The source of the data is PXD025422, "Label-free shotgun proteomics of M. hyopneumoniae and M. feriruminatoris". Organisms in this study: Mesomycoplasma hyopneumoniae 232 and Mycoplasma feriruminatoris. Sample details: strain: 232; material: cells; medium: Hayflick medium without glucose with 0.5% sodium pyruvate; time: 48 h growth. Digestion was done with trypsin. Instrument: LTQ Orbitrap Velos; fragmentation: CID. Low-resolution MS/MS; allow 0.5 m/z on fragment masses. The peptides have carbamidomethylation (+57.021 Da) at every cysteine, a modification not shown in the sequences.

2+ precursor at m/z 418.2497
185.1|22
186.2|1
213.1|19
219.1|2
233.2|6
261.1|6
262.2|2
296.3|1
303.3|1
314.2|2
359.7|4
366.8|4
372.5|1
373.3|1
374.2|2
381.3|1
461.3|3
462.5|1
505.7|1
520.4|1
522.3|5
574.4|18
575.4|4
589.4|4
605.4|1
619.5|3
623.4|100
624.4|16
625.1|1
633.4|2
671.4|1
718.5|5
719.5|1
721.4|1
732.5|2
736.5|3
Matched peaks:
  623.4 y(5)
  185.1 a(2)
  213.1 b(2)
  574.4 b(5)
  624.4 y(5)+i
  522.3 y(4)
  718.5 y(6)-H2O
  575.4 b(5)+i
  736.5 y(6)
  314.2 b(3)
Putative peptide: VITLFDK, highly likely, 95%
Modified residues: none
Calculated mass: 834.4851 Da
Explained intensity: 77%
Backbone bonds with an ion: 4 of 6
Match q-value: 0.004
Protein match: Hypoxanthine phosphoribosyltransferase (hpt, Q601T4)
Species: Mesomycoplasma hyopneumoniae
Stretches of unproven order: L4-F5, D6-K7